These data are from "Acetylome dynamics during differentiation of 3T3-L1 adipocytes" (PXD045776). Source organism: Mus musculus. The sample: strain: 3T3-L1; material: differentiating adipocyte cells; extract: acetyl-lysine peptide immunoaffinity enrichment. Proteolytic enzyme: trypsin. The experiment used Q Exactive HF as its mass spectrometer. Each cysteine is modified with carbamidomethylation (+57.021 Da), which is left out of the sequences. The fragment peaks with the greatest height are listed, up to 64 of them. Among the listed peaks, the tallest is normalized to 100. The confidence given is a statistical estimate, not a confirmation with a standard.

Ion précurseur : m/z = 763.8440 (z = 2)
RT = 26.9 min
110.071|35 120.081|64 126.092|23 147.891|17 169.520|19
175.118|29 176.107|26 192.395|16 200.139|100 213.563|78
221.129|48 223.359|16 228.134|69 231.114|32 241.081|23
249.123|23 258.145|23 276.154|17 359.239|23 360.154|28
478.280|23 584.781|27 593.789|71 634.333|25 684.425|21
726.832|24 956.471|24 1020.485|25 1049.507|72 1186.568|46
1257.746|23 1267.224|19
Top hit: FTEEEEQQM(ox)K(prop)R
How sure: strong
Other possibilities: none
Modifications: oxidation on M9 and propionylation on K10 | Formula: C63H99N17O25S | Monoisotopic mass: 1525.6719 Da | Cleavages seen: 5 of 10 | Source protein: Proline dehydrogenase 1, mitochondrial (Prodh, Q9WU79) | Position in protein: 347-357 | Organism: Mus musculus | Measured neutral mass: 1525.673 Da | Stretches of unproven order: F1-T2, E5-Q7, Q8-M9
Annotation: 120.081 F immonium, 175.118 y1, 221.129 a2, 231.114 b2-H2O, 249.123 b2, 359.239 y2, 360.154 b3-H2O, 634.333 y4, 956.471 y7-CH4SO, 1020.485 y7